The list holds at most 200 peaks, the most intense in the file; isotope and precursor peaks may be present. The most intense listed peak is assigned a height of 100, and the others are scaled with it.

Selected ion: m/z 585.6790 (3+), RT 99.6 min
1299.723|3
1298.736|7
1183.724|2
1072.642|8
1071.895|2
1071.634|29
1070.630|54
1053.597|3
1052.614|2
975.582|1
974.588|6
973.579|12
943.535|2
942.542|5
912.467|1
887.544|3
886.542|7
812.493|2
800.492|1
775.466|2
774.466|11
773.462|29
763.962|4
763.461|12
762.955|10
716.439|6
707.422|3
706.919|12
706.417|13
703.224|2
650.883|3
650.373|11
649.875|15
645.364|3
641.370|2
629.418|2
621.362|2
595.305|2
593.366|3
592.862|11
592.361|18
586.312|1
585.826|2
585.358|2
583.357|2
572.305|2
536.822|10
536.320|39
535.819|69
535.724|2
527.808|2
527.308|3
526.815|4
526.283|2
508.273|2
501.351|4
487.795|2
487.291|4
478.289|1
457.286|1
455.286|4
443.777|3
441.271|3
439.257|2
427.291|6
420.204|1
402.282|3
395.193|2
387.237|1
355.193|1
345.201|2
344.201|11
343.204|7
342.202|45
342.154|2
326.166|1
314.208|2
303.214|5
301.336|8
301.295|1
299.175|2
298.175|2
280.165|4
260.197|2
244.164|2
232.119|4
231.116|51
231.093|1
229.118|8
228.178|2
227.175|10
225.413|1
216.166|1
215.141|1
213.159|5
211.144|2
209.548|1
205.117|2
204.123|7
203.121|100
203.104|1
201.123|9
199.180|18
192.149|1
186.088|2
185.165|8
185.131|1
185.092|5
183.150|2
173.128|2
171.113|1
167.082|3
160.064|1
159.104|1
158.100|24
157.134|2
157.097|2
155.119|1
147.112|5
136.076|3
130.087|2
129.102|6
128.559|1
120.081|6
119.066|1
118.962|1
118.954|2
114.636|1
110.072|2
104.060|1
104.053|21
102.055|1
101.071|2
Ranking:
#1 MVLLDLPSIGSQVVRK (prob. 99%)
PTMs: none; Molecular formula: C78H139N21O22S; Explained intensity: 86%; From protein: Vacuolar protein sorting-associated protein 53 homolog (Vps53, Q8CCB4); Residues: 705-720; Protein's organism: Mus musculus; Measured neutral mass: 1754.015 Da; Stretches of unproven order: S11-Q12
Peak identities: 203.121: a2, 535.819: y10++, 1070.630: y10, 231.116: b2, 342.202: internal-LLD, 536.320: y10++ isotope, 1071.634: y10 isotope, 773.462: y7, 104.053: immonium M, 199.180: internal-LL-CO, 592.361: y11++, 649.875: y12++, 706.417: y13++, 973.579: y9, 763.461: y14++ isotope, 706.919: y13++ isotope, 592.862: y11++ isotope, 344.201: b3, 774.466: y7 isotope, 650.373: y12++ isotope, 762.955: y14++, 227.175: internal-LL, 536.822: y10++ 2nd isotope, 201.123: internal-SI, 185.165: internal-VL-CO, 229.118: internal-LD, 1072.642: y10 2nd isotope, 204.123: a2 isotope, 1298.736: y12, 886.542: y8, 343.204: internal-LLD isotope, 716.439: y6, 129.102: y1-H2O, 974.588: y9 isotope, 213.159: internal-VL, 147.112: y1, 185.092: internal-PS, 303.214: y2, 487.291: y9++, 455.286: internal-LLDL, 232.119: b2 isotope, 763.962: y14++ 2nd isotope, 526.815: y10-H2O++, 501.351: y4, 280.165: internal-LPS-H2O, 441.271: internal-VLLD, 887.544: y8 isotope, 593.366: y11++ 2nd isotope, 707.422: y13++ 2nd isotope, 402.282: y3, 443.777: y8++, 527.308: y10-NH3++, 1053.597: y10-NH3, 167.082: internal-PS-H2O, 812.493: y15++, 130.087: y1-NH3, 173.128: internal-SI-CO, 345.201: b3 isotope, 527.808: y10-NH3++ isotope, 572.305: b5, 487.795: y9++ isotope, 298.175: internal-LPS, 1052.614: y10-H2O, 775.466: y7 2nd isotope, 583.357: y11-H2O++, 211.144: internal-LP, 157.097: internal-PS-CO, 1183.724: y11, 439.257: internal-LDLP, 183.150: internal-LP-CO, 228.178: internal-LL isotope, 101.071: immonium Q, 478.289: y9-H2O++, 387.237: y7++, 171.113: internal-IG, 457.286: b4

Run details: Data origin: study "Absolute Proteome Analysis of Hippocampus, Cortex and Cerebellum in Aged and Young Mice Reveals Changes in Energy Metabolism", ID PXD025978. Sampled organism(s): Mus musculus. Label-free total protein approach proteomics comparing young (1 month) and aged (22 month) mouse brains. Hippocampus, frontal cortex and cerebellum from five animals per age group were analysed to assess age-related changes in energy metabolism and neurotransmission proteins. Protease for the digest: trypsin. Fragmentation: HCD; instrument: Q Exactive HF.